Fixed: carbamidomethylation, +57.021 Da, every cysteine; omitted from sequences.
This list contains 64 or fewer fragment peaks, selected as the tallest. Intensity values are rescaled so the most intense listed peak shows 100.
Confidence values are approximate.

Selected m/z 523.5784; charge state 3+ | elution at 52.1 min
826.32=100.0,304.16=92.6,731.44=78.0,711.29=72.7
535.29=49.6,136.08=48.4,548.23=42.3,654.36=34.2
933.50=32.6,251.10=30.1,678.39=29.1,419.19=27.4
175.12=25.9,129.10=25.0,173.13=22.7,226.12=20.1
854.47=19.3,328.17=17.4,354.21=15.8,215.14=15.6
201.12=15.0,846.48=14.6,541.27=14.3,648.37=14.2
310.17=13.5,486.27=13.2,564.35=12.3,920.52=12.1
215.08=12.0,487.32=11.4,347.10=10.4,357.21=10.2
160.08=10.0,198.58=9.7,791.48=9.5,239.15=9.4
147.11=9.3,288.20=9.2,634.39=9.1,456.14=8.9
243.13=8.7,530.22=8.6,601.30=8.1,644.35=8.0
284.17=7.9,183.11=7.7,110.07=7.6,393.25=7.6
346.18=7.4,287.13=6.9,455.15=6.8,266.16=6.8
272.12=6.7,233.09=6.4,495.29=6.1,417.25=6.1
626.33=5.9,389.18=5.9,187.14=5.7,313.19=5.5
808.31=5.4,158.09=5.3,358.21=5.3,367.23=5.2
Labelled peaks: 136.08: immonium Y; 158.09: y1-NH3; 175.12: y1; 187.14: internal-TL-CO; 215.08: b2-H2O; 215.14: internal-TL; 233.09: b2; 272.12: internal-GVD; 287.13: y2-NH3; 304.16: y2; 328.17: b3-H2O; 346.18: b3; 419.19: y3; 530.22: y4-H2O; 548.23: y4; 626.33: b7-H2O; 644.35: b7; 711.29: y5; 808.31: y6-H2O; 826.32: y6
Shortlist:
1. MTLVAAGVDYEDER 99%
PTMs: none
Molecular formula: C66H105N17O25S
Precursor error: -3.5 ppm
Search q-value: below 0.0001
Order taken from the database: M1-T2, V4-G7
Further peaks fit a co-eluting peptide: KGPAPLNLEIPQYK [z=3] - 147.11: y1; 310.17: y2; 354.21: b4; 535.29: y4; 564.35: b6; 648.37: y5; 678.39: b7; 791.48: b8; 920.52: b9

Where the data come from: This one is from Schistosoma mansoni. Sample conditions: material: esophageal fragment of adult worm; time: adult, 45 days after mouse infection. Cleaved with trypsin. Instrument used: Q Exactive HF.